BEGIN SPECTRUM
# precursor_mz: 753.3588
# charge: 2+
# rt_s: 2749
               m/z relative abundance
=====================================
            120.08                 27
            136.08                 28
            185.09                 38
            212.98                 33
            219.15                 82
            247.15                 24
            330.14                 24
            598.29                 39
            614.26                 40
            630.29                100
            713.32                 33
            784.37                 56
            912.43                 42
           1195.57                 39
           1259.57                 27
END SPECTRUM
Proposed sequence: FVPSYQAVEYM(ox)R
ID confidence: 90%
Modifications: oxidation on M11
Molecular formula: C69H100N16O20S
Monoisotopic mass: 1504.7021 Da
Share of listed intensity explained: 91%
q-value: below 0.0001
Order taken from the database: F1-V2, P3-Y5, E9-R12
Ion assignments:
| m/z | ion |
|---|---|
| 614.26 | y4 |
| 713.32 | y5 |
| 784.37 | y6 |
| 912.43 | y7 |
| 1259.57 | y10 |
| 630.29 | y10++ |
| 247.15 | b2 |
| 1195.57 | y10-CH4SO |
| 598.29 | y10-CH4SO++ |
| 219.15 | a2 |
| 185.09 | internal-PS |
| 120.08 | Imm-F |
| 136.08 | Imm-Y |

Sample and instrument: Material from Bos taurus was analysed. Sample conditions: strain: German Holstein; material: kidney cortex and medulla; medium: total mixed ration, 15% crude protein. The sample was digested using trypsin. Which instrument? Q Exactive HF.